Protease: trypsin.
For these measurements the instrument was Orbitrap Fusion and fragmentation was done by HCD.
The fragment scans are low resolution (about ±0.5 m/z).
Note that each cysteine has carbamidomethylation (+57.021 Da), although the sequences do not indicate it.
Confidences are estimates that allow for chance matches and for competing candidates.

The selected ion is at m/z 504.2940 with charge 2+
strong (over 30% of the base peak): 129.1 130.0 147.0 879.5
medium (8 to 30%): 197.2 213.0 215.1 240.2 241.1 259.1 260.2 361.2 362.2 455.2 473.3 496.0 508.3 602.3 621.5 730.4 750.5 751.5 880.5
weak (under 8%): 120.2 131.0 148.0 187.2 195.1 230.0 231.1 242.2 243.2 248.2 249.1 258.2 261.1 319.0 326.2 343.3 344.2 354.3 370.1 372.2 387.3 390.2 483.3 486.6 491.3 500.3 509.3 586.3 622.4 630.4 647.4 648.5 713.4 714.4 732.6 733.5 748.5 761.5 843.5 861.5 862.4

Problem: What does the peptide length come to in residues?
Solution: 8 residues in total.

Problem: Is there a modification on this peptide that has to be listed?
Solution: No modifications to list.

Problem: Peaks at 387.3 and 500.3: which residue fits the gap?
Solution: The peaks are 113.0 apart, matching leucine or isoleucine (L/I) with residue mass 113.1.

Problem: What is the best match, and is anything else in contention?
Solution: KEELFTLK 99%

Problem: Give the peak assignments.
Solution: y1-H2O (129.1), y1 (147.0), y7 (879.5), y6 (750.5), y3 (361.2), y2 (260.2), y7 iso1 (880.5), y4 (508.3), b6-H2O (730.4), b2-H2O (240.2), y5 (621.5), y6 iso1 (751.5), y3-NH3 (344.2), b4 (500.3), b3-NH3 (370.1), immonium F (120.2), b5 (647.4), y2-NH3 (243.2), b5-NH3 (630.4), b4-NH3 (483.3), b2 (258.2), y4-NH3 (491.3), y4 iso1 (509.3), b6 (748.5), b3 (387.3), y5 iso1 (622.4), b7-H2O (843.5), y3-H2O (343.3)